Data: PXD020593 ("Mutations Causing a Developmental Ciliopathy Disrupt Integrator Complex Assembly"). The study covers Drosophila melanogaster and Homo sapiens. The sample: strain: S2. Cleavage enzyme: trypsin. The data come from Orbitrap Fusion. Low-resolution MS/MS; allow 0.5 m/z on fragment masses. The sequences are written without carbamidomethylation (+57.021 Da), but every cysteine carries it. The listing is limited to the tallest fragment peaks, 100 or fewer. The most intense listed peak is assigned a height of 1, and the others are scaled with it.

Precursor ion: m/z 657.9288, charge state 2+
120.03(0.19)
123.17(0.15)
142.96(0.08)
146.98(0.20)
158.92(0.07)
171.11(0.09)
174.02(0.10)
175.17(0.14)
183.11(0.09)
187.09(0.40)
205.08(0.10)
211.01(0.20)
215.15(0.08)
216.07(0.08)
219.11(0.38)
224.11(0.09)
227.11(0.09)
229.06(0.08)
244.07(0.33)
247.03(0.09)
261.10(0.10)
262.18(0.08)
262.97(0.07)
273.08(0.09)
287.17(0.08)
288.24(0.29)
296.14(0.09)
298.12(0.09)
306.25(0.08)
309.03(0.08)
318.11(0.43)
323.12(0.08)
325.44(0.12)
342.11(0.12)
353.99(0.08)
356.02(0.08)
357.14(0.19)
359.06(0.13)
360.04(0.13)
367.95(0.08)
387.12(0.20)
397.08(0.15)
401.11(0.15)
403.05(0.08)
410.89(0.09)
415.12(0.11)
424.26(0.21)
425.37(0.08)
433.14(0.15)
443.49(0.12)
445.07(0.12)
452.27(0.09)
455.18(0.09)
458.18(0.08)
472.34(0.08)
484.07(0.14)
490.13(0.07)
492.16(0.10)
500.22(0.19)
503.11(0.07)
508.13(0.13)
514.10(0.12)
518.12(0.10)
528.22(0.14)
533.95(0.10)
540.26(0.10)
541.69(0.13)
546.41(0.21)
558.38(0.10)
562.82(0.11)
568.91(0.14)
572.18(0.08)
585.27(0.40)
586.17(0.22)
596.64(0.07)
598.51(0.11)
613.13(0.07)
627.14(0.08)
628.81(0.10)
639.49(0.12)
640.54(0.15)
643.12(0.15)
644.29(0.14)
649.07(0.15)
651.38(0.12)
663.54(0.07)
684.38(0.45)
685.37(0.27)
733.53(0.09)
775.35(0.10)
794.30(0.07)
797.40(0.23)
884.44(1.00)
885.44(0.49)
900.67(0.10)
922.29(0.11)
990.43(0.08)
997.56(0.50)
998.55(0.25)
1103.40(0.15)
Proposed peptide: FGILSLVALILR - almost certain
Elemental formula: C64H111N15O14
Calculated monoisotopic mass: 1313.8435 Da
Bond coverage: 8 of 11
Source protein: Protein associated with topo II related - 1, isoform A (Patr-1, Q9VEN9)
Position in protein: 877-888
Protein's organism: Drosophila melanogaster
Residues whose order the peaks leave open: F1-G2, A8-L9, L11-R12
What each peak is: {"b2-18": 187.09, "b2": 205.08, "y2": 288.24, "b3": 318.11, "y3": 401.11, "a5": 490.13, "b5-18": 500.22, "b5": 518.12, "y5": 585.27, "b6-18": 613.13, "precursor-18^2+": 649.07, "y6": 684.38, "y7": 797.40, "y8": 884.44, "y8 isotope": 885.44, "y9": 997.56, "y9 isotope": 998.55}